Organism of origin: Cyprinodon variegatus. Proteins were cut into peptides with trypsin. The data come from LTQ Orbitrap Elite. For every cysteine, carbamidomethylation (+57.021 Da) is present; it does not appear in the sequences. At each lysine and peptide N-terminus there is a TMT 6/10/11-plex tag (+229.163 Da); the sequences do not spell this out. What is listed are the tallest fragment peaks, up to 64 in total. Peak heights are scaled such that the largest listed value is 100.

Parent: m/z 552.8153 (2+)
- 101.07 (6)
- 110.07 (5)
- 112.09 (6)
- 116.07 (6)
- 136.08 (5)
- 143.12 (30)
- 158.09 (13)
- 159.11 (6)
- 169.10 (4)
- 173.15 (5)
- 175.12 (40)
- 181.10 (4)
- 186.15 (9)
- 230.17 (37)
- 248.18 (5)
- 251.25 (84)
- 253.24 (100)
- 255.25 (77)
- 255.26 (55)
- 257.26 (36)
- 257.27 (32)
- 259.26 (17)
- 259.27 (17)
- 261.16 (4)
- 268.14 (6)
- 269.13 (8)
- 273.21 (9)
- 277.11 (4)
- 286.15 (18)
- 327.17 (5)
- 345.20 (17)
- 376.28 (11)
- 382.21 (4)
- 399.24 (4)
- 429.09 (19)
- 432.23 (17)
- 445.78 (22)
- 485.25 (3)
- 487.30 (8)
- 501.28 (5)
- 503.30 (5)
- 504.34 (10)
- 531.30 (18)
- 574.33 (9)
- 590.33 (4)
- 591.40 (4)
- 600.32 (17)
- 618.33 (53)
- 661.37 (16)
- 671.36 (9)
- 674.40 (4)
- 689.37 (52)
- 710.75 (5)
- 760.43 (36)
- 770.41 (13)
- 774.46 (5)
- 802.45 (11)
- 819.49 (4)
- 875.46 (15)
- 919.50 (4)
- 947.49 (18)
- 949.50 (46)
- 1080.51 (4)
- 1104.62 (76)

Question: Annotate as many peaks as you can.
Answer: 1104.62 (precursor), 618.33 (b4), 689.37 (b5), 175.12 (y1), 230.17 (tag ion), 760.43 (y7), 286.15 (y2-NH3), 531.30 (b3), 432.23 (b2), 600.32 (b4-H2O), 345.20 (b1), 661.37 (a5), 158.09 (y1-NH3), 802.45 (b6), 574.33 (y5), 671.36 (b5-H2O), 487.30 (y4), 112.09 (Imm-R-NH3), 101.07 (Imm-Q), 503.30 (a3), 774.46 (a6), 399.24 (y3-NH3), 590.33 (a4)

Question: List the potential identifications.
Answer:
* DSVSAIQR (prob. 0.99)

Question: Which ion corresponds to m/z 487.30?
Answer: m/z: 487.30 | Ion: y4 | Description: the last 4 residues (AIQR), charge 1+

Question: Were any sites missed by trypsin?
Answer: There are none.

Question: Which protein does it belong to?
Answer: Carnitine O-acetyltransferase (A0A3Q2CZ23), residues 283 to 290 (not unique: other genes encoding it, 1).

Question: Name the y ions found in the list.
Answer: y1, y4, y5 and y7.